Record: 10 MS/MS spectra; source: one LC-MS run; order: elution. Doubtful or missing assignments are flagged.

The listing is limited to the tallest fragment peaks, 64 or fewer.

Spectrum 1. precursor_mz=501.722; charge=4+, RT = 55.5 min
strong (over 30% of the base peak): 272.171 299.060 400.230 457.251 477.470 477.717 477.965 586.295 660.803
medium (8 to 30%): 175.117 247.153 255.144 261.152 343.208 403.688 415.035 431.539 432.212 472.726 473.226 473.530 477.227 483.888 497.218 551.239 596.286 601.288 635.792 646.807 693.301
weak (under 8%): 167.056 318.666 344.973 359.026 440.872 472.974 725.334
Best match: GGIRHDS(ph)GSRDAEEGGAPR, 60%; GGIRHDSGS(ph)RDAEEGGAPR, 40%
Observed mass: 2002.859 Da
Matched peaks, assuming the first: 175.117 y(1) | 272.171 y(2) | 343.208 y(3) | 400.230 y(4) | 457.251 y(5) | 586.295 y(6) | 601.288 y(12)(2+) | 261.152 b(5)(2+) | 318.666 b(6)(2+) | 473.530 b(13)(3+) | 255.144 y(2)-NH3 | 635.792 y(13)-H3PO4(2+) | 693.301 y(14)-H3PO4(2+) | 596.286 b(12)-H3PO4(2+) | 660.803 b(13)-H3PO4(2+) | 725.334 b(14)-H3PO4(2+) | 477.227 prec-H3PO4(4+) | 497.218 prec-H2O(4+)

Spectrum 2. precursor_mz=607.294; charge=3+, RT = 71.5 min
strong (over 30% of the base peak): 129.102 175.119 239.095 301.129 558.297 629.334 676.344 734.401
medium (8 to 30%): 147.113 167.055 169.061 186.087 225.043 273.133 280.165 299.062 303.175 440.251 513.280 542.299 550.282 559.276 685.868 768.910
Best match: GQS(ph)PISSPASEPSAIRR, 90%
Matched intensity: 39% | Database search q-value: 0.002 | Observed mass: 1818.860 Da
Matched peaks: 175.119 y(1) | 542.299 y(10)(2+) | 629.334 y(12)(2+) | 685.868 y(13)(2+) | 734.401 y(14)(2+) | 186.087 b(2) | 768.910 y(15)-H3PO4(2+) | 169.061 b(2)-NH3

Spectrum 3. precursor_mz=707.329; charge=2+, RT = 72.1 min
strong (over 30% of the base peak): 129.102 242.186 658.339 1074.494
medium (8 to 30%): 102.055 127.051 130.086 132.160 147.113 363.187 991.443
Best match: KLT(ph)QELEESEK, 90%
Matched intensity: 94% | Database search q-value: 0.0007 | Observed mass: 1412.643 Da
Matched peaks: 147.113 y(1) | 363.187 y(3) | 991.443 y(8) | 242.186 b(2) | 129.102 y(1)-H2O | 130.086 y(1)-NH3 | 1074.494 y(9)-H3PO4 | 658.339 prec-H3PO4(2+) | 102.055 E immonium

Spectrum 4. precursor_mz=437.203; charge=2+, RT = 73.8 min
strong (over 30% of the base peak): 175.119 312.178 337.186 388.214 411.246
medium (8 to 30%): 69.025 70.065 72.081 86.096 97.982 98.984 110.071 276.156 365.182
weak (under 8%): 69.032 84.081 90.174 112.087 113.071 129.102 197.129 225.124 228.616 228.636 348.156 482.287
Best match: (pyro)-QLS(ph)AVHR, 99%
Matched intensity: 69% | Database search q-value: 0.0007 | Observed mass: 872.391 Da
Matched peaks: 175.119 y(1) | 312.178 y(2) | 411.246 y(3) | 482.287 y(4) | 225.124 b(2) | 276.156 y(5)-H3PO4(2+) | 365.182 b(4)-H3PO4 | 197.129 a(2) | 388.214 prec-H3PO4(2+) | 72.081 V immonium | 86.096 L/I immonium | 110.071 H immonium | 112.087 R-NH3 immonium

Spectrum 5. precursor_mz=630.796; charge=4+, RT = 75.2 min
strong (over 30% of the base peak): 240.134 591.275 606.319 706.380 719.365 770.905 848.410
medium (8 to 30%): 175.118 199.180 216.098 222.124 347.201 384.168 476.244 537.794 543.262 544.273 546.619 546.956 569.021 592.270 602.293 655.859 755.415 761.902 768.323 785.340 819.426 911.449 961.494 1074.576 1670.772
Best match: EKTNENS(ph)PETVHLIEKDETAR, 85%; EKT(ph)NENSPETVHLIEKDETAR, 15%
Matched intensity: 80% | Observed mass: 2519.155 Da
Matched peaks, assuming the first: 175.118 y(1) | 347.201 y(3) | 476.244 y(4) | 591.275 y(5) | 719.365 y(6) | 848.410 y(7) | 961.494 y(8) | 1074.576 y(9) | 537.794 y(9)(2+) | 606.319 y(10)(2+) | 655.859 y(11)(2+) | 706.380 y(12)(2+) | 770.905 y(13)(2+) | 819.426 y(14)(2+) | 546.619 y(14)(3+) | 602.293 y(15)(3+) | 761.902 y(13)-H2O(2+) | 240.134 b(2)-H2O | 785.340 b(7)-H3PO4 | 216.098 int TN | 546.956 y(14)(3+)+i

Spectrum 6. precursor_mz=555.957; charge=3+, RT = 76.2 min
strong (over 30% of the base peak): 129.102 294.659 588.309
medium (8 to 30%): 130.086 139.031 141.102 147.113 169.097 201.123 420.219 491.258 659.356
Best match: ISVS(ph)PTKTIAPASASR, 70%; ISVSPT(ph)KTIAPASASR, 10%; ISVSPTKT(ph)IAPASASR, 10%
Observed mass: 1664.849 Da
Matched peaks, assuming the first: 420.219 y(4) | 491.258 y(5) | 588.309 y(6) | 294.659 y(6)(2+) | 659.356 y(7) | 201.123 b(2) | 141.102 int AP-CO | 169.097 int AP

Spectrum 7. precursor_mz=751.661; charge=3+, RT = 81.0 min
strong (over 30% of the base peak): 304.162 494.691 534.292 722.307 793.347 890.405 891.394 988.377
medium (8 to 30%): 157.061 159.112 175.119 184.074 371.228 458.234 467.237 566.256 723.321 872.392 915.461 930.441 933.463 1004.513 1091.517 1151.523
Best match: KLEYPTNSASSSPASS(ph)FDER, 70%; KLEYPTNSASSSPAS(ph)SFDER, 30%
Observed mass: 2251.961 Da
Matched peaks, assuming the first: 175.119 y(1) | 304.162 y(2) | 566.256 y(4) | 988.377 y(8) | 494.691 y(8)(2+) | 371.228 b(3) | 534.292 b(4) | 933.463 b(8) | 467.237 b(8)(2+) | 1004.513 b(9) | 722.307 y(6)-H3PO4 | 793.347 y(7)-H3PO4 | 890.405 y(8)-H3PO4 | 915.461 b(8)-H2O | 458.234 b(8)-H2O(2+)

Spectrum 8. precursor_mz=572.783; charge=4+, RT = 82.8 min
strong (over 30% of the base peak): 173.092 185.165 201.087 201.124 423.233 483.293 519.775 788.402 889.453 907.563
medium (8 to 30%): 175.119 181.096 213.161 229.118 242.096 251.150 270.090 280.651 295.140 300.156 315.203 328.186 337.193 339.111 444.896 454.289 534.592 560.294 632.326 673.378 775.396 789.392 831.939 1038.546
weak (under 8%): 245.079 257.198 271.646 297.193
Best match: AEVIDLS(ph)DDDEVPAKKPAPAK, 90%
Matched intensity: 61% | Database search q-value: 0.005 | Observed mass: 2287.103 Da
Matched peaks: 315.203 y(3) | 483.293 y(5) | 907.563 y(9) | 454.289 y(9)(2+) | 201.087 b(2) | 300.156 b(3) | 201.124 y(2)-NH3 | 297.193 y(3)-H2O | 775.396 y(15)-H3PO4(2+) | 831.939 y(16)-H3PO4(2+) | 889.453 y(17)-H3PO4(2+) | 173.092 a(2) | 185.165 int VI-CO | 213.161 int VI | 229.118 int EV | 245.079 int DE | 257.198 int KK | 328.186 int VID

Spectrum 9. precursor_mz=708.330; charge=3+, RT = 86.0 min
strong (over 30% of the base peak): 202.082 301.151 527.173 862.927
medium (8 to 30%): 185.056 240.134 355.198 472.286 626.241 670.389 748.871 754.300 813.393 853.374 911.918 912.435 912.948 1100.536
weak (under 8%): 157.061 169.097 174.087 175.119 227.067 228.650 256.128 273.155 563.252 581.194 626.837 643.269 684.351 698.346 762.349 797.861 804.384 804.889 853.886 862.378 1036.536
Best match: SNVVEEDDELRS(ph)PTPLSR, 85%
Matched intensity: 61% | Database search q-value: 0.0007 | Observed mass: 2121.968 Da
Matched peaks: 175.119 y(1) | 472.286 y(4) | 670.389 y(6) | 797.861 y(13)(2+) | 862.378 y(14)(2+) | 911.918 y(15)(2+) | 202.082 b(2) | 301.151 b(3) | 626.837 y(11)-H3PO4(2+) | 684.351 y(12)-H3PO4(2+) | 748.871 y(13)-H3PO4(2+) | 813.393 y(14)-H3PO4(2+) | 853.374 y(14)-H2O(2+) | 862.927 y(15)-H3PO4(2+) | 185.056 b(2)-NH3 | 174.087 a(2) | 273.155 a(3)

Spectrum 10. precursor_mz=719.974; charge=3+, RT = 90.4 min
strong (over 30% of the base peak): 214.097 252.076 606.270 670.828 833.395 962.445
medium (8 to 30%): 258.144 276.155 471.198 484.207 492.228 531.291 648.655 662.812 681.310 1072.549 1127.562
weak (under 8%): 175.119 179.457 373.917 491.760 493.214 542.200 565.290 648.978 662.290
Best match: KTS(ph)RTS(ph)FDLENLNSEEK, 20%; KT(ph)SRTS(ph)FDLENLNSEEK, 20%; KT(ph)S(ph)RTSFDLENLNSEEK, 15%; KTSRT(ph)S(ph)FDLENLNSEEK, 10%
Observed mass: 2156.900 Da
Matched peaks, assuming the first: 276.155 y(2) | 492.228 y(4) | 606.270 y(5) | 833.395 y(7) | 962.445 y(8) | 542.200 b(8)(2+) | 258.144 y(2)-H2O | 493.214 b(8)-H3PO4(2+)

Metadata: The sample under study is from Caenorhabditis elegans. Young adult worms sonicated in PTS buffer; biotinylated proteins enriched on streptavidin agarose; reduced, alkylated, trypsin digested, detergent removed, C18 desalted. Recorded for this sample: material: whole animals, neuronal proteins labelled by TurboID; genotype: pan-neuronal pkc-1(A160E) gain of function; pan-neuronal TurboID; time: young adult; extract: streptavidin-enriched proteins, phosphopeptides. The protein sample was treated with trypsin for digestion. Which instrument and fragmentation? Q Exactive HF and HCD.